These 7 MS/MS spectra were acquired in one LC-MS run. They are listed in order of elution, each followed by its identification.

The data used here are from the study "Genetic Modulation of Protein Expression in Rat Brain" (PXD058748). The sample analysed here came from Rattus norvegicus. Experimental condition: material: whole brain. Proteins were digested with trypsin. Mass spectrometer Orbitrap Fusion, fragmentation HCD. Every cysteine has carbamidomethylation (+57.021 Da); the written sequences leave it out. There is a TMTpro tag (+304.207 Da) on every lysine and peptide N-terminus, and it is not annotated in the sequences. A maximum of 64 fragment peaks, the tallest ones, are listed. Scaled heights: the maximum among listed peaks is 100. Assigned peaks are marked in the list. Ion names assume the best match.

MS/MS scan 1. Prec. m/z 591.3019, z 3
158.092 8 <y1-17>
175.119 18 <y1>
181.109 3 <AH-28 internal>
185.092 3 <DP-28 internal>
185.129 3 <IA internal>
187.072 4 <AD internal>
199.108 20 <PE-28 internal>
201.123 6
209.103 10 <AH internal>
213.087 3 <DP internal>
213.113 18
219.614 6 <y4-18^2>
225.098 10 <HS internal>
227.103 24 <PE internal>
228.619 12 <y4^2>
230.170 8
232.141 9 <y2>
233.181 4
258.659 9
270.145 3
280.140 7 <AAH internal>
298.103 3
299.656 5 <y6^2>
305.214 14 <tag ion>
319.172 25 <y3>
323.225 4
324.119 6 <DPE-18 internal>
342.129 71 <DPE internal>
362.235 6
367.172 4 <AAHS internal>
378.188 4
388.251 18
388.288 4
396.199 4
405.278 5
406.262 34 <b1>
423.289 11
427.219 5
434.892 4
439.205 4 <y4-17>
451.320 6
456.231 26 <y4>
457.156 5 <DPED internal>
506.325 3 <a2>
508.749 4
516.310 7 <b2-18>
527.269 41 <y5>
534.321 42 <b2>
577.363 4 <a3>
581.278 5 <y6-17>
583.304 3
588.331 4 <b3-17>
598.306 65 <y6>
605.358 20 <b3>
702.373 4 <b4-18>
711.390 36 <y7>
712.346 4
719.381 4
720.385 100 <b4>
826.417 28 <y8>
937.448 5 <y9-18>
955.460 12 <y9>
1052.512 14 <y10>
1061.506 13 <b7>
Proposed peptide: TQADPEDIAAHSGR (confidence 99%)
PTMs: only the fixed ones; Precursor mass error: +1.0 ppm; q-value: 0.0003; Measured neutral mass: 1770.884 Da

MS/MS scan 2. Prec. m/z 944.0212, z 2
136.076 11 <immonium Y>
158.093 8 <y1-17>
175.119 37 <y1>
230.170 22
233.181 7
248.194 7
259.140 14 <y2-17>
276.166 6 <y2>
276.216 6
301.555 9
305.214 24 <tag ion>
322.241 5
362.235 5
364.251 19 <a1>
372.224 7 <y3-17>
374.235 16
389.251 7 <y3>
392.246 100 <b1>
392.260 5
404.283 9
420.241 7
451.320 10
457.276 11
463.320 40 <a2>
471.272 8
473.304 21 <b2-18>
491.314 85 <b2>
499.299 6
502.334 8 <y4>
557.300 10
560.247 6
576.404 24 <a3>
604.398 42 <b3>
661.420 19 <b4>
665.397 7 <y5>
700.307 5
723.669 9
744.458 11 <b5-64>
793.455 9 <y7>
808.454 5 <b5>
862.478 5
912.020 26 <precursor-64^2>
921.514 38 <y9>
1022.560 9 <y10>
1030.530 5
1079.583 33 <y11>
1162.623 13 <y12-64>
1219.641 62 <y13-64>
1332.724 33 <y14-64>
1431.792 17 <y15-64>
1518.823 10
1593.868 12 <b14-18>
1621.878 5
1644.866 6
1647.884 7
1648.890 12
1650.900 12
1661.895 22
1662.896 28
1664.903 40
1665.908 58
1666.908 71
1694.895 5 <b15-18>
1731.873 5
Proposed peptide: SVIGM(ox)GTGAGAYILTR (confidence 99%)
PTMs: oxidation on M5; Precursor mass error: +1.2 ppm; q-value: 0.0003; Measured neutral mass: 1886.028 Da

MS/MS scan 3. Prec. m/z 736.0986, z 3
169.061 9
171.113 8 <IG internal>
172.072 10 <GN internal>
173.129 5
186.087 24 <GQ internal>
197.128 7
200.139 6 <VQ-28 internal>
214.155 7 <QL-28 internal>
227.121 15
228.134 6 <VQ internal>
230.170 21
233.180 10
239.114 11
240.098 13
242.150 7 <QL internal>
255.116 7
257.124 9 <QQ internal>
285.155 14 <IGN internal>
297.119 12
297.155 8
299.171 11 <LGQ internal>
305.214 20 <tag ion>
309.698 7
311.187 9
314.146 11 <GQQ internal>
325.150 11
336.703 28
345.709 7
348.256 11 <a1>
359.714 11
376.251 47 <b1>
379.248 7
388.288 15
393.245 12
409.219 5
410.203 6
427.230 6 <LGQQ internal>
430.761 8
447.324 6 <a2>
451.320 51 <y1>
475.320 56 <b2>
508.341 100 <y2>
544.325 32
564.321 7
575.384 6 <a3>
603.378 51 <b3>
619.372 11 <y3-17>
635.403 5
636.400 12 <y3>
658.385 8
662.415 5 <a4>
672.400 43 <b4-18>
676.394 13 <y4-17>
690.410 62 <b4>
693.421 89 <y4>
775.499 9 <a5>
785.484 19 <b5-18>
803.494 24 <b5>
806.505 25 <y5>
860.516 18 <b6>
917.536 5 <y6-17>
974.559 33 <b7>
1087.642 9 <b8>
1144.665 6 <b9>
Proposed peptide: AVQSIGNLGQQLGQGK (confidence 99%)
PTMs: only the fixed ones; Precursor mass error: +0.6 ppm; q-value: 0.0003; Protein's organism: Rattus norvegicus; Measured neutral mass: 2205.274 Da

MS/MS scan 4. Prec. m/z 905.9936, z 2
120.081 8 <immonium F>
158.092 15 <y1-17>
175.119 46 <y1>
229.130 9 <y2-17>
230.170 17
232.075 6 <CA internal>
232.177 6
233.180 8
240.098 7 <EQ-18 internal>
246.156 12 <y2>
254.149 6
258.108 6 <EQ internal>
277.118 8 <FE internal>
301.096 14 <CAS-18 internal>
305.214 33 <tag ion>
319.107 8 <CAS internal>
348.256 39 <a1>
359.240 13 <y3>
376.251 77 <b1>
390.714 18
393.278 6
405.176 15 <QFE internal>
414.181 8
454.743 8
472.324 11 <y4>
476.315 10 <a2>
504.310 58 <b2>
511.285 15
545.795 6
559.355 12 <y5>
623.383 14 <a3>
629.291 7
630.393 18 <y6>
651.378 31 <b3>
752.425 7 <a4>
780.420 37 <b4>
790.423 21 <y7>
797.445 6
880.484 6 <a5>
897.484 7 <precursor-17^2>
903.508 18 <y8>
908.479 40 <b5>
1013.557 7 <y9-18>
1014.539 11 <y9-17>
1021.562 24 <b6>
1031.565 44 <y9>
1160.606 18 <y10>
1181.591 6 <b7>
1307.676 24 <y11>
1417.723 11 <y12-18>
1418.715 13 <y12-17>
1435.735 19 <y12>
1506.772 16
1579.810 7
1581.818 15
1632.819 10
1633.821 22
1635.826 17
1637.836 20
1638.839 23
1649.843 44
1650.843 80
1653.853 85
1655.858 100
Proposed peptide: AQFEQLCASLLAR (confidence 99%)
PTMs: only the fixed ones; Precursor mass error: -0.3 ppm; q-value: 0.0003; Protein's organism: Rattus norvegicus; Measured neutral mass: 1809.973 Da

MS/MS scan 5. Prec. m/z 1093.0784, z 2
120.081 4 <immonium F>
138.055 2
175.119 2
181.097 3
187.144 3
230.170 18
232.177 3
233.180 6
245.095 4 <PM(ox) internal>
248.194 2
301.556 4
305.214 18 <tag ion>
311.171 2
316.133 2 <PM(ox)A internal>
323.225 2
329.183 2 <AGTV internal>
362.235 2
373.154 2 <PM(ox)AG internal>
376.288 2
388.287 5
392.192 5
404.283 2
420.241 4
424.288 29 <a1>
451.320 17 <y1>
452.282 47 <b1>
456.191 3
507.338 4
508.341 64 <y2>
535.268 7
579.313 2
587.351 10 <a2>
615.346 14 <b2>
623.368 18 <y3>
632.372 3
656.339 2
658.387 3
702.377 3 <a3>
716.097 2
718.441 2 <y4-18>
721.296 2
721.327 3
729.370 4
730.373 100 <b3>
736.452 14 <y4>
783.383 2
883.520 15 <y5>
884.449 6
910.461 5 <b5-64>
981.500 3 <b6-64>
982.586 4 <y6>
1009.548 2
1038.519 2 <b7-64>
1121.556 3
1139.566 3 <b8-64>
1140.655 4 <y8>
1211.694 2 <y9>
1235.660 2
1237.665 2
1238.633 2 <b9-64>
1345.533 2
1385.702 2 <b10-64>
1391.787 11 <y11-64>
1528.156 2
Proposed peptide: FYDPM(ox)AGTVFLDGK (confidence 99%)
PTMs: oxidation on M5; Precursor mass error: +0.0 ppm; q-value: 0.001; Measured neutral mass: 2184.142 Da

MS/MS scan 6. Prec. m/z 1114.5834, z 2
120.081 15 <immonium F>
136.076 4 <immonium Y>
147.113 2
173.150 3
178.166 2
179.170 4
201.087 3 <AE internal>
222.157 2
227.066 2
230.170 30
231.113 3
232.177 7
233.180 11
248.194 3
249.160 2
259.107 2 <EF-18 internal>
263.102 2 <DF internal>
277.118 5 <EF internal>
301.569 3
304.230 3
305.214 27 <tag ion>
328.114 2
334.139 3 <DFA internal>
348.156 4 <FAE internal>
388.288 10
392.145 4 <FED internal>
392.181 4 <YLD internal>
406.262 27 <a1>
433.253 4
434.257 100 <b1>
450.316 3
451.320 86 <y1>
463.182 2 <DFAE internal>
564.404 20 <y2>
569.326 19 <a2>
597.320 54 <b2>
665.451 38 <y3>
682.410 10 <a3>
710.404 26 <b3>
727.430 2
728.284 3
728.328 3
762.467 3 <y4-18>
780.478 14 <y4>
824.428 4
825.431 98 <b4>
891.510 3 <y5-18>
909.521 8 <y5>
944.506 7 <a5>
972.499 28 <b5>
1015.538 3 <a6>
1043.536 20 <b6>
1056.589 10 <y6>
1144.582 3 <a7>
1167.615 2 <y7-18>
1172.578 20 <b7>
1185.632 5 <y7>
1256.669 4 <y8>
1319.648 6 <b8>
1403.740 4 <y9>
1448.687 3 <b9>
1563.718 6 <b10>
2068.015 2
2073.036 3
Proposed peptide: EYLDFAEFEDTLK (confidence 99%)
PTMs: only the fixed ones; Precursor mass error: -1.0 ppm; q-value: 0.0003; Measured neutral mass: 2227.152 Da

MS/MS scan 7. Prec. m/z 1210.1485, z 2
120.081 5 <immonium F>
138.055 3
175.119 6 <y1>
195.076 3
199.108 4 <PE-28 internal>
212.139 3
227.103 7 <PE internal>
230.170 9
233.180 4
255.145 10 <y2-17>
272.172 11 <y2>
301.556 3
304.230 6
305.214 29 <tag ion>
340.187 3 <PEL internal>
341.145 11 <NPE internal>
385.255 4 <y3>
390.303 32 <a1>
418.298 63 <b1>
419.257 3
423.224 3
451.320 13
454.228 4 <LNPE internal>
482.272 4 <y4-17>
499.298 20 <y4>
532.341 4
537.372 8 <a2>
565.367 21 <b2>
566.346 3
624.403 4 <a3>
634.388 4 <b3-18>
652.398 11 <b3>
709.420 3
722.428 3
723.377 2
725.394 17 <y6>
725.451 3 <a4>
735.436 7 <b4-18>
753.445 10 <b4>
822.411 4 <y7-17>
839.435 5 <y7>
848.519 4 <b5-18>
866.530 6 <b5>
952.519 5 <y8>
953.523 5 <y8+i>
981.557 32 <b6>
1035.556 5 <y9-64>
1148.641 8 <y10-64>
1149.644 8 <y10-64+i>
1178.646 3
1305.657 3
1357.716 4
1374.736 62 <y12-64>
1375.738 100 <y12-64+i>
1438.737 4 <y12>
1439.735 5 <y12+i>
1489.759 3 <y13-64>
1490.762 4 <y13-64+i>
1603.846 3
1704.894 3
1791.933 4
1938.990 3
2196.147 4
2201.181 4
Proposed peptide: LFSTLDPELM(ox)LNPENLPR (confidence 99%)
PTMs: oxidation on M10; Precursor mass error: +1.4 ppm; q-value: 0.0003; Protein's organism: Rattus norvegicus; Measured neutral mass: 2418.282 Da